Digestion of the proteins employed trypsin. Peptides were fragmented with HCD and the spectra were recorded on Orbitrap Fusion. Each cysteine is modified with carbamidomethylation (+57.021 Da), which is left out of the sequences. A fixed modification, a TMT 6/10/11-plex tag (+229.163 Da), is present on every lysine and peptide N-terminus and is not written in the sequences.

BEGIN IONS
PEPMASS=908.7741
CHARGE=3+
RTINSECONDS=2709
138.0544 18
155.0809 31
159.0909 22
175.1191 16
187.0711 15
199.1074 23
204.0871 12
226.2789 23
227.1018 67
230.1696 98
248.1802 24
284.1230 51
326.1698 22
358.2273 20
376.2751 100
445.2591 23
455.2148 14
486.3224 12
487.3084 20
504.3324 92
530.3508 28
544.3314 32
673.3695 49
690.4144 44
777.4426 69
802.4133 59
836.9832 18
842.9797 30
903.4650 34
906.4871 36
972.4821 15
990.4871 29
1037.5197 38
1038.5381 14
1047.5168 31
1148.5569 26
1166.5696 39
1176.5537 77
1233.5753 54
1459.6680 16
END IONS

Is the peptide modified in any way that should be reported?
None to report.

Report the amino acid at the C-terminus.
Lysine (K).

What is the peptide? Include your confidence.
QSVEETSGEGPEVEMESWQK
Probability: 99%

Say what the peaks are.
y1+ 376.2751 | whole tag 230.1696 | y2+ 504.3324 | b9+ 1176.5537 | y4+ 777.4426 | internal PE 227.1018 | b5+ 802.4133 | b10+ 1233.5753 | internal EGP 284.1230 | b4+ 673.3695 | y3+ 690.4144 | y7+ 1166.5696 | y6+ 1037.5197 | y5+ 906.4871 | b6+ 903.4650 | b3+ 544.3314 | b8+ 1047.5168 | internal GP 155.0809 | b7+ 990.4871 | y7-H2O+ 1148.5569 | internal PE-CO 199.1074 | b2+ 445.2591 | immonium W 159.0909 | internal PEV 326.1698 | y2-NH3+ 487.3084 | b1+ 358.2273 | b12+ 1459.6680 | internal GE 187.0711 | b7-H2O+ 972.4821 | internal PEVE 455.2148 | y2-H2O+ 486.3224

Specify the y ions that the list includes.
y1, y2, y3, y4, y5, y6 and y7.

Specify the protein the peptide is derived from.
Centrosomal protein of 85 kDa (CEP85, Q6P2H3), residues 555 to 574.

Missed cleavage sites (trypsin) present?
Zero missed sites.

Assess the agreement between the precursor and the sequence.
Theoretical m/z 908.7740; mass error +0.1 ppm.